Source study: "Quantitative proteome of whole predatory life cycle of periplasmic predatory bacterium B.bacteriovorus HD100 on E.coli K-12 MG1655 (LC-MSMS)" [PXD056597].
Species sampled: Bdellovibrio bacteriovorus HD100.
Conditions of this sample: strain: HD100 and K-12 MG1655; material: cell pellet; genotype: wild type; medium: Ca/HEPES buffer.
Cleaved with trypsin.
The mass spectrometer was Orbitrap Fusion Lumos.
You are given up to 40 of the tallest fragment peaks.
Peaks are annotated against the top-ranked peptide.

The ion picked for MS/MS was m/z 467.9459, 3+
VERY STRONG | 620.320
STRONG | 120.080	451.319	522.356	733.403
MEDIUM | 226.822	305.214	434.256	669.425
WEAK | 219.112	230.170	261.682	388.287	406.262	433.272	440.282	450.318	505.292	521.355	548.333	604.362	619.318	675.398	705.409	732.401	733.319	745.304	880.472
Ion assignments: {"y1 +K[+304.2071]": 451.319, "y2 +A": 522.356, "y2 2+": 261.682, "y3 +F": 669.425, "b1 +[+304.2071]-E": 434.256, "b2 +A": 505.292, "b3 +D": 620.320, "b4 +I": 733.403, "b5 +F": 880.472, "a1": 406.262, "a4": 705.409, "FA internal": 219.112, "F immonium": 120.080, "cleaved tag": 305.214}
ID: [+304.2071]-EADIFAK[+304.2071]
Confidence: almost certain, 99%
Next best: none
Modifications: a TMTpro tag on the N-terminus and a TMTpro tag on K7 | Chemical formula: C52[13C]14H106N10[15N]4O18 | Calculated monoisotopic mass: 1400.8161 Da | Share of listed intensity explained: 88% | Bond coverage: 6 of 6 | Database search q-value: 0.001 | From protein: Vitamin B12-dependent ribonucleotide reductase (nrdJ, Q6MNP6) | Protein positions: 106-112